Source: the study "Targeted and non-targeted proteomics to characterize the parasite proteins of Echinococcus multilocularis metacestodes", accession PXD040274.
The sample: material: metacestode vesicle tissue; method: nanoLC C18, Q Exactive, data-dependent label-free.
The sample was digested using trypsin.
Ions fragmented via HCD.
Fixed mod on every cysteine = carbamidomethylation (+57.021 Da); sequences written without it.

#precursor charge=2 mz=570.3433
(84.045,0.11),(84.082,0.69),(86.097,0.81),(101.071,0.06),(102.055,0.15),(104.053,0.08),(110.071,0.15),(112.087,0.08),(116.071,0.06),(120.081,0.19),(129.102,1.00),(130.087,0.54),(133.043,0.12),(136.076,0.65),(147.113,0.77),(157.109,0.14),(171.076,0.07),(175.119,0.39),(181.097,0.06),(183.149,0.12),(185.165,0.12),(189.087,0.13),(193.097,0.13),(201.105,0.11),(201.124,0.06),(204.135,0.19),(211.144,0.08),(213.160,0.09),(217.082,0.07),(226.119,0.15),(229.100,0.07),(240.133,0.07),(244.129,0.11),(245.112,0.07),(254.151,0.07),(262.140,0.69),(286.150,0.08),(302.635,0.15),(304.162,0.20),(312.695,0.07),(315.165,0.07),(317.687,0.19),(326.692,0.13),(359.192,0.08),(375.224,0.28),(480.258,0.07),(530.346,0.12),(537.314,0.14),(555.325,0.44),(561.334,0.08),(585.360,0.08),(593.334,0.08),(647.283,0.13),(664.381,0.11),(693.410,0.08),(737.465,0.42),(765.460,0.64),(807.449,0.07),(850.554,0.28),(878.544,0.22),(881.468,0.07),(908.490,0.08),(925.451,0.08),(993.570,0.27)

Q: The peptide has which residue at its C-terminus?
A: Lysine [K].

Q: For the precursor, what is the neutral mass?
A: Applying (m/z − 1.00728) × 2 yields 1138.672 Da.

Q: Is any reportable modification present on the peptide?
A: No, nothing to report.

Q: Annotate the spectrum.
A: 129.102: y(1)-H2O | 86.097: imm L/I | 147.113: y(1) | 84.082: imm K-NH3 | 262.140: y(2) | 765.460: b(7) | 130.087: y(1)-NH3 | 555.325: b(5) | 737.465: a(7) | 850.554: a(8) | 375.224: y(3) | 993.570: b(9) | 878.544: b(8) | 317.687: b(6)-H2O^2+ | 537.314: b(5)-H2O | 326.692: b(6)^2+ | 189.087: internal ST | 183.149: internal PL-CO | 244.129: y(2)-H2O | 585.360: y(5) | 211.144: internal PL | 112.087: imm R-NH3 | 561.334: parent-H2O^2+ | 245.112: y(2)-NH3 | 171.076: internal ST-H2O | 201.124: internal LS

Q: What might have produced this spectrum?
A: RPLSTPILDK
Match confidence: confident

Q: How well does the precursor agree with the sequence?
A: The theoretical value, m/z 570.3428, yields a relative error of +0.9 ppm.

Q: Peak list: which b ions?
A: b5, b6, b7, b8 and b9.

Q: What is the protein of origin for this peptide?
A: deoxyribose-phosphate aldolase (EmuJ_000162000, A0A087W010), residues 75 to 84.

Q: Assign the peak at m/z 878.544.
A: That's b(8) at m/z 878.544, in other words the first 8 residues (RPLSTPIL), charge 1+.